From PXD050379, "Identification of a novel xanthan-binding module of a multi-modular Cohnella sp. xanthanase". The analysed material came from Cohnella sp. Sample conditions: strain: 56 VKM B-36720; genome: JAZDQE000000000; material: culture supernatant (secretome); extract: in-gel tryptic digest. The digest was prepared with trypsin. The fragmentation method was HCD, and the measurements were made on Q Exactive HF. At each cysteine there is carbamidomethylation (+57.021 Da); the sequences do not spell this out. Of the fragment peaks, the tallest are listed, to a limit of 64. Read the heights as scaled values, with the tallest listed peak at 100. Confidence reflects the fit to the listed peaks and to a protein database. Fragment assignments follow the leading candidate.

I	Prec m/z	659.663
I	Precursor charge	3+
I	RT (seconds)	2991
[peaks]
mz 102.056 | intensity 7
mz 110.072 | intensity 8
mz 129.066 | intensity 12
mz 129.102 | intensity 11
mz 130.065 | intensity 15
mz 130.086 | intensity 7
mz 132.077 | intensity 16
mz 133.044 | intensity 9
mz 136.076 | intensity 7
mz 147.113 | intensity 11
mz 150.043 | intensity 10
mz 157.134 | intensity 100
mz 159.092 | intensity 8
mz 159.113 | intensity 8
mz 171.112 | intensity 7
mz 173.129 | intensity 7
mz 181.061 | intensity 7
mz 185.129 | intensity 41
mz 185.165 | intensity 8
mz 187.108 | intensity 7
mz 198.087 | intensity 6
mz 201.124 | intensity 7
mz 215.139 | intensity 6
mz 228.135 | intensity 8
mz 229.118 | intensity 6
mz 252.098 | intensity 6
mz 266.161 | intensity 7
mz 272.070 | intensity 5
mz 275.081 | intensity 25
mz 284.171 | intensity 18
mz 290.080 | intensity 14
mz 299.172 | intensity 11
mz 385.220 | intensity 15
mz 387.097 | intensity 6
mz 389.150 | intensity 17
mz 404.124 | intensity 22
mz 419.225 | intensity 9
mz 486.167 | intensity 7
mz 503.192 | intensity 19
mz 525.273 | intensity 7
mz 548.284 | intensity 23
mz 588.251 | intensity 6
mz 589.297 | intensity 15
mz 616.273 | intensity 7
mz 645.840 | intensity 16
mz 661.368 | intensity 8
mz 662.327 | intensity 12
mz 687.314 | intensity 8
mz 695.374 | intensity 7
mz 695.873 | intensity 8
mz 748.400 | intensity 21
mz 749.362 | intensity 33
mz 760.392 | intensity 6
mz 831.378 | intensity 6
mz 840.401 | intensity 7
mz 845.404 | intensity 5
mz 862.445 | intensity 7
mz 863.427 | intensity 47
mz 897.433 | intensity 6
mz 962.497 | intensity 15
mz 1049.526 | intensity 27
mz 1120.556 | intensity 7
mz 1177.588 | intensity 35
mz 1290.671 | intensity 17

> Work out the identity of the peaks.
* 147.113 = y(1)
* 284.171 = y(2)
* 385.220 = y(3)
* 548.284 = y(4)
* 661.368 = y(5)
* 748.400 = y(6)
* 863.427 = y(7)
* 962.497 = y(8)
* 1049.526 = y(9)
* 525.273 = y(9) 2+
* 1120.556 = y(10)
* 1177.588 = y(11)
* 589.297 = y(11) 2+
* 1290.671 = y(12)
* 645.840 = y(12) 2+
* 695.374 = y(13) 2+
* 185.129 = b(2)
* 299.172 = b(3)
* 588.251 = b(5)
* 687.314 = b(6)
* 129.102 = y(1)-H2O
* 130.086 = y(1)-NH3
* 266.161 = y(2)-H2O
* 840.401 = b(8)-NH3
* 157.134 = a(2)
* 129.066 = int. GA
* 159.113 = int. SV-CO
* 171.112 = int. LG
* 173.129 = int. SI-CO
* 187.108 = int. SV
* 201.124 = int. SI
* 228.135 = int. LN
* 229.118 = int. EV
* 272.070 = int. CE-H2O
* 275.081 = int. NC
* 290.080 = int. CE
* 389.150 = int. CEV
* 404.124 = int. NCE
* 503.192 = int. NCEV
* 102.056 = imm. E
* 110.072 = imm. H
* 133.044 = imm. C(cam)
* 136.076 = imm. Y
* 695.873 = y(13) 2+ isotope

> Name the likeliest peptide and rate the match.
ALNCEVLGASVDSIYTHK
Confidence in the match: almost certain
Alternatives: none in contention

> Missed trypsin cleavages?
There are none.

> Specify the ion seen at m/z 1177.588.
m/z 1177.588, ion y(11), the last 11 residues (GASVDSIYTHK), charge 1+.

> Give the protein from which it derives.
Peroxiredoxin (KB449_06460, A0ABT6TCP5, Cohnella hashimotonis), residues 74 to 91.